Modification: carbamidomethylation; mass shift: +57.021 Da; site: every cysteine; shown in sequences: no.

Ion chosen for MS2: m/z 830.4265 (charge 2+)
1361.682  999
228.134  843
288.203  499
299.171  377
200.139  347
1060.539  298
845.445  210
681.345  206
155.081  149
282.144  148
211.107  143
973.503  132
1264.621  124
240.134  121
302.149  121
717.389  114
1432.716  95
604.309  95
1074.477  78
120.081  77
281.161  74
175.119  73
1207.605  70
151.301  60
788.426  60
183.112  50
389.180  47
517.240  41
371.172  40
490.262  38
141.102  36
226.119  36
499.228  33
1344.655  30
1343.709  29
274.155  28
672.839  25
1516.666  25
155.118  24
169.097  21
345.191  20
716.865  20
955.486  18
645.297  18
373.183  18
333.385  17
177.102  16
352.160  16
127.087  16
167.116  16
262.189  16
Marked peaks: y1 +R (175.119) | y2 +L (288.203) | y4 +SD (490.262) | y5 +N (604.309) | y6 +L (717.389) | y7 +A (788.426) | y8 +G (845.445) | y9 +Q (973.503) | y10 +S (1060.539) | y11 +F (1207.605) | y12 +G (1264.621) | y13 +P (1361.682) | y13++ (681.345) | y14 +A (1432.716) | y14++ (716.865) | b2 +NL (228.134) | b3 +A (299.171) | y9-H2O (955.486) | y13-NH3 (1344.655) | b2-NH3 (211.107) | b3-H2O (281.161) | b3-NH3 (282.144) | a2 (200.139) | PG-CO internal (127.087) | AP-CO internal (141.102) | PG internal (155.081) | AP internal (169.097) | APG internal (226.119) | PGF internal (302.149) | PGFS internal (389.180) | PGFSQ internal (517.240) | immonium F (120.081)
Top candidate: NLAPGFSQGALNSDLR (confident)
PTMs: none; Chemical formula: C71H114N22O24; Calculated monoisotopic mass: 1658.8376 Da; Mass error: +0.5 ppm; Explained intensity: 90%; Cleavages seen: 13 of 15; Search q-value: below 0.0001; Source protein: Uncharacterized protein (LtaPh_2710600, A0A640KKI3); Residues: 948-963; Taxon: Leishmania tarentolae; Stretches of unproven order: N1-L2, S13-D14

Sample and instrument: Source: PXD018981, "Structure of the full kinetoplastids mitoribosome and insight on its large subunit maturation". The study covers Leishmania tarentolae and Trypanosoma cruzi cruzi. Digestion enzyme: trypsin. Tandem mass spectra were obtained on Q Exactive by means of HCD fragmentation.